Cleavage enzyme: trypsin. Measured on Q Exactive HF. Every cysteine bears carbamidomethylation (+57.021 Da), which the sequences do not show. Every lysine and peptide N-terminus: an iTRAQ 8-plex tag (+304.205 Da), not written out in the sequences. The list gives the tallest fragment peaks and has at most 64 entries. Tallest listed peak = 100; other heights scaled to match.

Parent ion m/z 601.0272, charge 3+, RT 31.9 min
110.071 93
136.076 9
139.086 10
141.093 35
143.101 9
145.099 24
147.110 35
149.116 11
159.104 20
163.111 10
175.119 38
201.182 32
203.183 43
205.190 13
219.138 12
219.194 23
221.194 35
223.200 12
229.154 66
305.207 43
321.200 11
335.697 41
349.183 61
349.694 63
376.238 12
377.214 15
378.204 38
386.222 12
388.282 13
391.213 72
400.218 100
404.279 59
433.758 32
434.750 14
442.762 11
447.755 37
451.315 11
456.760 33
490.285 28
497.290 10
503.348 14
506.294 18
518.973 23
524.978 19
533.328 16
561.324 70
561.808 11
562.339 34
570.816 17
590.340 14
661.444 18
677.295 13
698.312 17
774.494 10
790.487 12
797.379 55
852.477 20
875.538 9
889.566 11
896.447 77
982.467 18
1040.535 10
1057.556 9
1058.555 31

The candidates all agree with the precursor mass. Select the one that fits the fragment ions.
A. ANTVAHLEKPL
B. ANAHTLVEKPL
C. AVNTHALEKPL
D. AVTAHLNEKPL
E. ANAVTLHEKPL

Which one? B, ANAHTLVEKPL. Number of matched b and y ions: 6 for A, 11 for B, 5 for C, 5 for D and 7 for E.

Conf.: 0.99
Peak assignments: imm. H 110.071; y2 229.154; b4(2+) 349.694; b5-H2O(2+) 391.213; b5(2+) 400.218; b6-H2O(2+) 447.755; b6(2+) 456.760; b2 490.285; b7-H2O(2+) 497.290; b7(2+) 506.294; a3 533.328; b3 561.324; b8-H2O(2+) 561.808; b8(2+) 570.816; y3 661.444; internal LVEK 774.494; y4 790.487; y5 889.566